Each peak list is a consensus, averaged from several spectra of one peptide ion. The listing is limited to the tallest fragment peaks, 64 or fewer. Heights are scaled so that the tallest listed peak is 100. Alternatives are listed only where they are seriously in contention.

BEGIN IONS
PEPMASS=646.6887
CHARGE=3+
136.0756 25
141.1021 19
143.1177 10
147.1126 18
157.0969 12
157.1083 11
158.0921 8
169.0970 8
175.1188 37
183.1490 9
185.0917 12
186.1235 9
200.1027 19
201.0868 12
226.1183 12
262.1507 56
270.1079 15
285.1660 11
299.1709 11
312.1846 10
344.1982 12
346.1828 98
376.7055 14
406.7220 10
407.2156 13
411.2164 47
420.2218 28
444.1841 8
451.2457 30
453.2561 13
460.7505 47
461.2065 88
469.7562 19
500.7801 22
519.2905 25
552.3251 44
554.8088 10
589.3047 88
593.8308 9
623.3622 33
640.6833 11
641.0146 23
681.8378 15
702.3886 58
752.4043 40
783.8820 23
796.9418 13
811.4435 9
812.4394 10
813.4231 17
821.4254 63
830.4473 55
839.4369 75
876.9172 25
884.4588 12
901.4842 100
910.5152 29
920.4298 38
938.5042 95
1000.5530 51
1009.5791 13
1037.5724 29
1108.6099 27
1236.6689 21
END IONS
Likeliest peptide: RQPAVAESVVAQIKDGNR
Confidence in the match: 0.99
PTMs: none
Elemental formula: C81H140N28O27
Calculated monoisotopic mass: 1937.0443 Da
Matched intensity: 85%
Bonds covered: 14 of 17
Source protein: Phospho-2-dehydro-3-deoxyheptonate aldolase, Tyr-sensitive (aroF, P00888)
Position in protein: 278-295
Taxon: Escherichia coli
Order taken from the database: R1-Q2, P3-A4, G16-N17
Labelled peaks:
internal PA-CO	141.1021
y1-H2O	157.1083
y1-NH3	158.0921
internal PA	169.0970
y1	175.1188
internal AQ	200.1027
internal AE	201.0868
internal QP	226.1183
b2	285.1660
internal VAQ	299.1709
b6^2	312.1846
y3	346.1828
b7^2	376.7055
y7-H2O^2	406.7220
y7-NH3^2	407.2156
b8-H2O^2	411.2164
b8^2	420.2218
y4-NH3	444.1841
y8^2	451.2457
b4	453.2561
b9-H2O^2	460.7505
y4	461.2065
b9^2	469.7562
y9^2	500.7801
b10^2	519.2905
b5	552.3251
b11^2	554.8088
y5	589.3047
y11^2	593.8308
b6	623.3622
prec-H2O^3	640.6833
prec-NH3^3	641.0146
y6	702.3886
b7	752.4043
b15^2	796.9418
a8	811.4435
y7-H2O	812.4394
y7-NH3	813.4231
b8-H2O	821.4254
y7	830.4473
b8	839.4369
y8-NH3	884.4588
y8	901.4842
a9	910.5152
b9	938.5042
y9	1000.5530
a10	1009.5791
b10	1037.5724
b11	1108.6099
b12	1236.6689

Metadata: Source organism: Escherichia coli. Fragmentation by HCD.